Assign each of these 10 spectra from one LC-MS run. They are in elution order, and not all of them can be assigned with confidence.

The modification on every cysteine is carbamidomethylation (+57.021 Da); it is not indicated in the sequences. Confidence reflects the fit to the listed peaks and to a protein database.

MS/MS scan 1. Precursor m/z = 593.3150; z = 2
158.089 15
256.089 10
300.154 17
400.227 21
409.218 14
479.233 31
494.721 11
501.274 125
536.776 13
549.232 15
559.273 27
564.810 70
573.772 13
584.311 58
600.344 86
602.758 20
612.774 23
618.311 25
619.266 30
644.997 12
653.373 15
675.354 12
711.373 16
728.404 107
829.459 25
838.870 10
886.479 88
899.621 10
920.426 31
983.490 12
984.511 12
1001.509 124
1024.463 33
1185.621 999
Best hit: LADGTQVTQPR [very strong]
Annotated peaks: b3 = 300.154, y3 = 400.227, y4 = 501.274, y10 2+ = 536.776, prec-H2O 2+ = 584.311, y5 = 600.344, y6-NH3 = 711.373, y6 = 728.404, y7 = 829.459, y8 = 886.479, y9-H2O = 983.490, y9 = 1001.509, prec = 1185.621

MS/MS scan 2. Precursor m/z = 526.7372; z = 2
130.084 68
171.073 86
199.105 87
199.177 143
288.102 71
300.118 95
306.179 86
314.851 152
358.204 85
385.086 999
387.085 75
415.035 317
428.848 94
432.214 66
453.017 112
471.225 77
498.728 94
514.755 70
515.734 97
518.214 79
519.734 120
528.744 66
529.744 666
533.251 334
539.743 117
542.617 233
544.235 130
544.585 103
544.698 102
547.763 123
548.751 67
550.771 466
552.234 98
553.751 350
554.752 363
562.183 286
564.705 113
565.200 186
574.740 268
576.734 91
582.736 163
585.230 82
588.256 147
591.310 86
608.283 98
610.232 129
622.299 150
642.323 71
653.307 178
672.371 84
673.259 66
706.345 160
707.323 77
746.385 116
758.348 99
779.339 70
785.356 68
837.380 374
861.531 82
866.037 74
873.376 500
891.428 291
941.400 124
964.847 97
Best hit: SQMDSISER [strong]
Annotated peaks: prec-NH3 2+ = 518.214, y5 = 591.310, y6 = 706.345, y7 = 837.380

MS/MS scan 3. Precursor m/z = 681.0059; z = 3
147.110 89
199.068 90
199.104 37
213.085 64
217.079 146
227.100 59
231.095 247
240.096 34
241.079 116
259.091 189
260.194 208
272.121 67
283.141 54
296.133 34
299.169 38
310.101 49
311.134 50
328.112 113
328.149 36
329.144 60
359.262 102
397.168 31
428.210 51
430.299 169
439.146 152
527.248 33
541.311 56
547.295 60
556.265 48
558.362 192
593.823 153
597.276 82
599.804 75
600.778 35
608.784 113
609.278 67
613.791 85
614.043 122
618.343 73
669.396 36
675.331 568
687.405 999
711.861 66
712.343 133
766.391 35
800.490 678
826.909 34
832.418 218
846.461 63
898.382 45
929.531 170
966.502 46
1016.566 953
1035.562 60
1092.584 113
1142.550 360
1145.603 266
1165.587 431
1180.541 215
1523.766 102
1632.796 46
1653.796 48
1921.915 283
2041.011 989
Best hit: TGHIVTAEEHSIYNGLGSR [weak]
Annotated peaks: b3 = 296.133, prec-NH3 3+ = 675.331, y7 = 766.391, y9 = 966.502, y15 = 1632.796, y18-H2O = 1921.915, prec = 2041.011

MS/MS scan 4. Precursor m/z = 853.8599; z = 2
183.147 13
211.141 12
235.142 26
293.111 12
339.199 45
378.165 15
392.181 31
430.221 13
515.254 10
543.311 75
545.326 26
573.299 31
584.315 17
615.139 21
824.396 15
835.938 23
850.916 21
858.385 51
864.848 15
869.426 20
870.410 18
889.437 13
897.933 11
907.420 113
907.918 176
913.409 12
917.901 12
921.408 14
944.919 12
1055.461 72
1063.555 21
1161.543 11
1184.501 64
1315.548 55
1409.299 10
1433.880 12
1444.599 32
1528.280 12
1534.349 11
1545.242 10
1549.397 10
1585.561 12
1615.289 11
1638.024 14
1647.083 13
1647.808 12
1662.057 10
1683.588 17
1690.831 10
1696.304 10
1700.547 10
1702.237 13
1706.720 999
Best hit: VYEMEFSEDEETAK [strong]
Annotated peaks: a2 = 235.142, b3 = 392.181, y9 = 1055.461, y10 = 1184.501, y11 = 1315.548, y12 = 1444.599, prec = 1706.720

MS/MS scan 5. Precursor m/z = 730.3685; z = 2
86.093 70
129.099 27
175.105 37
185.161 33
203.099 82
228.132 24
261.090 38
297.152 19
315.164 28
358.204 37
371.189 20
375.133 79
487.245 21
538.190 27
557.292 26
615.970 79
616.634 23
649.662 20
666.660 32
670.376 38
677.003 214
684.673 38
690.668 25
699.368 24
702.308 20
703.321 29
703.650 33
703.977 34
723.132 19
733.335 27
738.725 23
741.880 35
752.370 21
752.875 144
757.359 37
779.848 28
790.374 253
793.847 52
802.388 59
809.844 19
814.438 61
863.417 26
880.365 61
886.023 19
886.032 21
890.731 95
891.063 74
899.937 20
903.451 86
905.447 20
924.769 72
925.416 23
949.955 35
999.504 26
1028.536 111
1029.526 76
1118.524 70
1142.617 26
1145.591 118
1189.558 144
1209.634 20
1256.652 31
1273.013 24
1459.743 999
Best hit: NSIELIGNEIDSR [strong]
Annotated peaks: b3-H2O = 297.152, b3 = 315.164, b5 = 557.292, b6 = 670.376, y6 = 733.335, y7 = 790.374, y8 = 903.451, y9-NH3 = 999.504, y10 = 1145.591, prec = 1459.743

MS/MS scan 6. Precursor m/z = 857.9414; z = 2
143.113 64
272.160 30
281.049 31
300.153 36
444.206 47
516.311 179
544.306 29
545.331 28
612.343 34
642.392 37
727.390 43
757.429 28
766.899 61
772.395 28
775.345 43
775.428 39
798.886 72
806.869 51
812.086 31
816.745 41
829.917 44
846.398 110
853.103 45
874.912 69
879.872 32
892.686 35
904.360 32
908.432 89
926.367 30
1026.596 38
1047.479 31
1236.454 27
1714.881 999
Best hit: LNSMNEGVIDPSIVAR [strong]
Annotated peaks: y5 = 545.331, y6 = 642.392, y7 = 757.429, y10 = 1026.596, prec = 1714.881

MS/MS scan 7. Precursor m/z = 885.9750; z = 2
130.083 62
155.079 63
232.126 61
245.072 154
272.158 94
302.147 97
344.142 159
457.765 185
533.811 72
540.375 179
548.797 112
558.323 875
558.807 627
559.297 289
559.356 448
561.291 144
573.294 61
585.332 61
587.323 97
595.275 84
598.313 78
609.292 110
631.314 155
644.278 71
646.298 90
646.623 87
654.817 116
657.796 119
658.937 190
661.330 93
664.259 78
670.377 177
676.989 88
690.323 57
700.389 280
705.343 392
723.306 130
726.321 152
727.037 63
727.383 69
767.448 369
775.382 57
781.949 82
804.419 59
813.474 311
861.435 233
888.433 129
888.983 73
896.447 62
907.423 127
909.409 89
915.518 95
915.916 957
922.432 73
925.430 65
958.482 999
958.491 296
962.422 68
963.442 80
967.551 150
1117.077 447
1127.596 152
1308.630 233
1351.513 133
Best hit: KLTIEDIPGVGEATAEK [strong]
Annotated peaks: b10 2+ = 533.811, b6 = 700.389, y7 = 705.343, y8 = 804.419, b7 = 813.474, y9 = 861.435, y10 = 958.482, b9 = 967.551

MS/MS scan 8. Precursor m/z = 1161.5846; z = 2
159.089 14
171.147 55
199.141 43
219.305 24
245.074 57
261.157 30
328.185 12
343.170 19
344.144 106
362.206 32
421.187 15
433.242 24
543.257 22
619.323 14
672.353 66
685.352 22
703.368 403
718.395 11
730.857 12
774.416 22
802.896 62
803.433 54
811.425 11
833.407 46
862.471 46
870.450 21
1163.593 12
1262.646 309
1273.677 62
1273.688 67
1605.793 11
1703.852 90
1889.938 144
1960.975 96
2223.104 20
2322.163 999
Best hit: VVYAWVSEDPGKEPDYQVIK [strong]
Annotated peaks: imm(W) = 159.089, a2 = 171.147, b2 = 199.141, b3 = 362.206, YAW internal = 421.187, b4 = 433.242, b5 = 619.323, b6 = 718.395, b13 2+ = 730.857, y14 2+ = 802.896, y7 = 862.471, y11 = 1273.677, y15 = 1703.852, y16 = 1889.938, y17 = 1960.975, y19 = 2223.104, prec = 2322.163

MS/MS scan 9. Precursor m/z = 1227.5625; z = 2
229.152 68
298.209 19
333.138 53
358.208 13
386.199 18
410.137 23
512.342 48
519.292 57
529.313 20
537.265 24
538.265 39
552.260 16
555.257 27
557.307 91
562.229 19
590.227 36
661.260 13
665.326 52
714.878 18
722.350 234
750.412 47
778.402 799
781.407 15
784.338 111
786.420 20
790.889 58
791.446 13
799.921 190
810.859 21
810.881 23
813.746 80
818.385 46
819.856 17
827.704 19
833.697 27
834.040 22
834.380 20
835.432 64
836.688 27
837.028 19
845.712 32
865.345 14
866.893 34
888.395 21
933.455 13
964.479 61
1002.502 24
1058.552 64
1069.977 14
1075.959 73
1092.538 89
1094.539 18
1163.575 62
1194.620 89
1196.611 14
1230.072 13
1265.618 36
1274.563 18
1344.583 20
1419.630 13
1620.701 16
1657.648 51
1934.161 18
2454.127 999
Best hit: GSDCGIANINTSTAGAEIGGAFGGEK [strong]
Annotated peaks: y5 = 537.265, a6 = 562.229, b6 = 590.227, b7 = 661.260, y7 = 665.326, y8 = 722.350, y9 = 835.432, b9 = 888.395, y10 = 964.479, y12 = 1092.538, y13 = 1163.575, b14-H2O = 1344.583, b15 = 1419.630, prec = 2454.127

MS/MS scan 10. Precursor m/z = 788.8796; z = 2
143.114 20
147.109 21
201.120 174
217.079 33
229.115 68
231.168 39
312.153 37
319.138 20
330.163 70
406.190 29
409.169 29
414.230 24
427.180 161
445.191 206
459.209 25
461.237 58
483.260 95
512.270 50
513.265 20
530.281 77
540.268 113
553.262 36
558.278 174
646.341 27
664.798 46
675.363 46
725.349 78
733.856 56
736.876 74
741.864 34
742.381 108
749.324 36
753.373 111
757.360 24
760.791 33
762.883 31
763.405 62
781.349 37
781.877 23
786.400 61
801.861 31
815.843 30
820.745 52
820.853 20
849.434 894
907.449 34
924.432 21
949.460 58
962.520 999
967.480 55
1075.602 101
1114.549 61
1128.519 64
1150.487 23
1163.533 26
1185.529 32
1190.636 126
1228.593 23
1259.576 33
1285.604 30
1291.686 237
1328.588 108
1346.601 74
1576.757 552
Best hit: GISGVGQVDAEDMSLV [strong]
Annotated peaks: y2 = 231.168, b5 = 414.230, b12 = 1128.519, y11 = 1163.533, b13 = 1259.576, b14-H2O = 1328.588, b14 = 1346.601, prec = 1576.757

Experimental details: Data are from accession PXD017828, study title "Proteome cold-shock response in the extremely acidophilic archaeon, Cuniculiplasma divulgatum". Origin (species): Cuniculiplasma divulgatum. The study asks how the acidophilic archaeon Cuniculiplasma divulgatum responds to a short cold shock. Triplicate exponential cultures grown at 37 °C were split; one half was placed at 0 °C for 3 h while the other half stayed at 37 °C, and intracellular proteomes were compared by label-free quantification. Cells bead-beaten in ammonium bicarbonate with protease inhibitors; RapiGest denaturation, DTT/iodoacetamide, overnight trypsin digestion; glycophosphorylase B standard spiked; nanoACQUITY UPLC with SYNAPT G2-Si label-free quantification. The sample: strain: S5 (JCM 30642T); material: cells; medium: modified DSMZ medium 88. Digestion of the proteins employed trypsin.